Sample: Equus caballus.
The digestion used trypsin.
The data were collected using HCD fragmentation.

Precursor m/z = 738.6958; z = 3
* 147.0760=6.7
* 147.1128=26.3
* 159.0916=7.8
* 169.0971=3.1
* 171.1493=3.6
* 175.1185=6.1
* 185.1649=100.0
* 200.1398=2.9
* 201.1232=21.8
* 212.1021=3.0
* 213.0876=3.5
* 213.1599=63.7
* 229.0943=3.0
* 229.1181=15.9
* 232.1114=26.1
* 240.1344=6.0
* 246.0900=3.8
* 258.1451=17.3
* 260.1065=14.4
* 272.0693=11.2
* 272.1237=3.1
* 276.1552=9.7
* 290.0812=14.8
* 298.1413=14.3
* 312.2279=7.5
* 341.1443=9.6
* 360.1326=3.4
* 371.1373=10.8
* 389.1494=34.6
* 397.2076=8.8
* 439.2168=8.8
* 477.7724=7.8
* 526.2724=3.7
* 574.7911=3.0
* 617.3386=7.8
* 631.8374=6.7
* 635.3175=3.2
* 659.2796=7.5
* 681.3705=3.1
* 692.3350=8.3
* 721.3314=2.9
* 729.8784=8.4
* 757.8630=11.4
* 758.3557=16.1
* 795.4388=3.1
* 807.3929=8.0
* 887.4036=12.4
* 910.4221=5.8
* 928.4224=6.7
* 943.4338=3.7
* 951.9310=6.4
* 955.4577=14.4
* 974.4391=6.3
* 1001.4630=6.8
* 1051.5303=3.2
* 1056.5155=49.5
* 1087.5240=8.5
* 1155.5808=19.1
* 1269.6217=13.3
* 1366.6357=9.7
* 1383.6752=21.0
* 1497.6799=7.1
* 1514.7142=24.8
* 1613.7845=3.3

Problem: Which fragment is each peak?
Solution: 147.1128 -> y1+ | 276.1552 -> y2+ | 439.2168 -> y3+ | 795.4388 -> y6+ | 955.4577 -> y7+ | 1056.5155 -> y8+ | 1155.5808 -> y9+ | 1269.6217 -> y10+ | 635.3175 -> y10++ | 1383.6752 -> y11+ | 692.3350 -> y11++ | 1514.7142 -> y12+ | 757.8630 -> y12++ | 1613.7845 -> y13+ | 807.3929 -> y13++ | 887.4036 -> y14++ | 951.9310 -> y15++ | 1001.4630 -> y16++ | 213.1599 -> b2+ | 312.2279 -> b3+ | 258.1451 -> y2-H2O+ | 1366.6357 -> y11-NH3+ | 1497.6799 -> y12-NH3+ | 928.4224 -> b8-NH3+ | 185.1649 -> a2+ | 201.1232 -> internal VT | 229.0943 -> internal NN | 229.1181 -> internal VE | 232.1114 -> internal C[Carbamidomethyl]V-CO | 246.0900 -> internal MN | 260.1065 -> internal C[Carbamidomethyl]V | 272.0693 -> internal EC[Carbamidomethyl]-H2O | 290.0812 -> internal EC[Carbamidomethyl] | 360.1326 -> internal MNN | 371.1373 -> internal VEC[Carbamidomethyl]-H2O | 389.1494 -> internal VEC[Carbamidomethyl]

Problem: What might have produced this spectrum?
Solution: LVVEC[Carbamidomethyl]VMNNVTC[Carbamidomethyl]TRVYEK
Conf.: confident, 99%
Other candidates: -

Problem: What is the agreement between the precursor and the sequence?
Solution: m/z (calc) = 738.6954; error = +0.6 ppm.

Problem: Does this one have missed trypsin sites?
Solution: Yes; the enzyme missed 1, after R14.

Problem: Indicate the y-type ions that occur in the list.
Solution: y1, y2, y3, y6, y7, y8, y9, y10, y11, y12, y13, y14, y15 and y16.